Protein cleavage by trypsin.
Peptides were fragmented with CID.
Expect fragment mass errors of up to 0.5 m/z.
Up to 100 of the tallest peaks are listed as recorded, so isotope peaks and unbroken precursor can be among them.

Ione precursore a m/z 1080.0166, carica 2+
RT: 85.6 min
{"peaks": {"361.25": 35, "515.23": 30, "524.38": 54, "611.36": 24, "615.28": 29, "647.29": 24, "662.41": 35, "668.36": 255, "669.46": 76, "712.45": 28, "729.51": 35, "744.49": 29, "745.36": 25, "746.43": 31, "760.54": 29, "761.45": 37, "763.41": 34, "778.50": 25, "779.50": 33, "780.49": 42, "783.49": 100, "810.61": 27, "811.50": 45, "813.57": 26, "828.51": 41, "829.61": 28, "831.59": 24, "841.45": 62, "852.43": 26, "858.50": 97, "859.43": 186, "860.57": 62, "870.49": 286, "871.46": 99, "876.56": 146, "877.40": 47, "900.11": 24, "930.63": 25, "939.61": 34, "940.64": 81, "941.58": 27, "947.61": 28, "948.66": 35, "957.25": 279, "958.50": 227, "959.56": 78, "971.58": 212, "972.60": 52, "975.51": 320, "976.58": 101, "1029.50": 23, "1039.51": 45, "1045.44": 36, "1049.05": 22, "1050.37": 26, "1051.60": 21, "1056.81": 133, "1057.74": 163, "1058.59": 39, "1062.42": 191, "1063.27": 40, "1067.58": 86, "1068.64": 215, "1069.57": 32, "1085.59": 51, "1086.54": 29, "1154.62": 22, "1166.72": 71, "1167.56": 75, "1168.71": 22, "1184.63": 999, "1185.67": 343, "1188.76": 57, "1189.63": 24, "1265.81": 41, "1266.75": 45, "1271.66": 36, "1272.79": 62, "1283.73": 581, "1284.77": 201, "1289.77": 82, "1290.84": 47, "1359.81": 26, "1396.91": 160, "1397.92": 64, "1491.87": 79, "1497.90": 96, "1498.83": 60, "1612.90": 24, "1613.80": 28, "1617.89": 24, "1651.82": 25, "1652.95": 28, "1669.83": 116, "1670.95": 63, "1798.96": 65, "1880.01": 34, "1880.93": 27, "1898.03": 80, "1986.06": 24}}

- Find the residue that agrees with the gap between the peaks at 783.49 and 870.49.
  Spacing 87.00 -> serine (S), residue mass 87.03.

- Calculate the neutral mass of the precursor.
  The calculation (m/z − 1.00728) × 2 returns 2158.019 Da.

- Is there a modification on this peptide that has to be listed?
  No, none to report.

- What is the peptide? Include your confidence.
  FVNEGDTLVVNTSDGSYVSR
How sure: confident

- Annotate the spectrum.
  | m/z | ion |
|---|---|
| 524.38 | y4 |
| 611.36 | y5 |
| 668.36 | y6 |
| 783.49 | y7 |
| 870.49 | y8 |
| 971.58 | y9 |
| 1085.59 | y10 |
| 1184.63 | y11 |
| 1283.73 | y12 |
| 1396.91 | y13 |
| 1497.90 | y14 |
| 1612.90 | y15 |
| 1669.83 | y16 |
| 957.25 | y18(2+) |
| 662.41 | b6 |
| 763.41 | b7 |
| 876.56 | b8 |
| 975.51 | b9 |
| 1188.76 | b11 |
| 1289.77 | b12 |
| 1491.87 | b14 |
| 1898.03 | b18 |
| 852.43 | y8-H2O |
| 1067.58 | y10-H2O |
| 1068.64 | y10-NH3 |
| 1166.72 | y11-H2O |
| 1167.56 | y11-NH3 |
| 1265.81 | y12-H2O |
| 1266.75 | y12-NH3 |
| 1651.82 | y16-H2O |
| 1652.95 | y16-NH3 |
| 746.43 | b7-NH3 |
| 858.50 | b8-H2O |
| 859.43 | b8-NH3 |
| 1057.74 | b10-NH3 |
| 1271.66 | b12-H2O |
| 1272.79 | b12-NH3 |
| 1359.81 | b13-NH3 |
| 1617.89 | b16-H2O |
| 1880.01 | b18-H2O |
| 947.61 | a9 |
| 669.46 | y6 M+1 |
| 860.57 | b8-NH3 M+1 |
| 871.46 | y8 M+1 |
| 877.40 | b8 M+1 |
| 972.60 | y9 M+1 |
| 976.58 | b9 M+1 |
| 1058.59 | b10-NH3 M+1 |
| 1069.57 | y10-NH3 M+1 |
| 1086.54 | y10 M+1 |
| 1168.71 | y11-NH3 M+1 |
| 1185.67 | y11 M+1 |
| 1189.63 | b11 M+1 |
| 1284.77 | y12 M+1 |
| 1290.84 | b12 M+1 |
| 1397.92 | y13 M+1 |
| 1498.83 | y14 M+1 |
| 1613.80 | y15 M+1 |
| 1670.95 | y16 M+1 |